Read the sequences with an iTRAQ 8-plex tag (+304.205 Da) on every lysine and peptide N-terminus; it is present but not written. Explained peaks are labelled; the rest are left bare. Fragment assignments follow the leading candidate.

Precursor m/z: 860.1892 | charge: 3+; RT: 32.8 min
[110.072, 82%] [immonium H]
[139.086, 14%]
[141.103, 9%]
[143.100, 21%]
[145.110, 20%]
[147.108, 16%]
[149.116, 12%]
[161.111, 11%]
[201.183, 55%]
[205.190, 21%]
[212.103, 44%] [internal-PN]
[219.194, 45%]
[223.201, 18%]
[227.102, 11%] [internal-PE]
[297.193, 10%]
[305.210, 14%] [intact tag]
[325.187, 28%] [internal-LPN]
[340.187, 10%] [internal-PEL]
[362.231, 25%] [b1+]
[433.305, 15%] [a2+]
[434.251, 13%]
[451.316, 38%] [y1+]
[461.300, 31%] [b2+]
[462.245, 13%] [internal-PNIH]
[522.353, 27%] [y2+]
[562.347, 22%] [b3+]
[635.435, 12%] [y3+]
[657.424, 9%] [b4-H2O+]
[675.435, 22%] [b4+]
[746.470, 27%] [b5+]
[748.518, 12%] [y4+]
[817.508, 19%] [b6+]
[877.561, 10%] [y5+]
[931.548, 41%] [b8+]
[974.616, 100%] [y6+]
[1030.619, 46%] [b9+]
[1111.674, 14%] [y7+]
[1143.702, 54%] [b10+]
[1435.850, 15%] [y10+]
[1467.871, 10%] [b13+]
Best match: GVTIAAGGVLPNIHPELLAK, probability 99%
Modified residues: only the fixed ones; Molecular formula: C104[13C]14H200N30[15N]2O31; Calculated mass: 2577.5468 Da; Error: -0.4 ppm; Share of listed intensity explained: 74%; Bond coverage: 16 of 19; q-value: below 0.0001; Precursor neutral mass: 2577.546 Da; Stretches of unproven order: P11-I13

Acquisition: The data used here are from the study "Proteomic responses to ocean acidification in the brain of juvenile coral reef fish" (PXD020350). Species sampled: Acanthochromis polyacanthus. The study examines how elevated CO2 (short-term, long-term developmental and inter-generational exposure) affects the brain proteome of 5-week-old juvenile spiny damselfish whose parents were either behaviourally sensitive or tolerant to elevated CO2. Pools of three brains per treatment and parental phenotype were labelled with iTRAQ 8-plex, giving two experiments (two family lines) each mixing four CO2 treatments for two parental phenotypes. The sample: material: whole brain; time: juvenile, 5 weeks old; extract: protein, tryptic peptides, SCX fractionated; mixed channels: control and elevated CO2 (short-term, long-term, inter-generational) for sensitive and tolerant parental phenotypes. Protein digestion was performed with trypsin. MS/MS acquired on Q Exactive HF.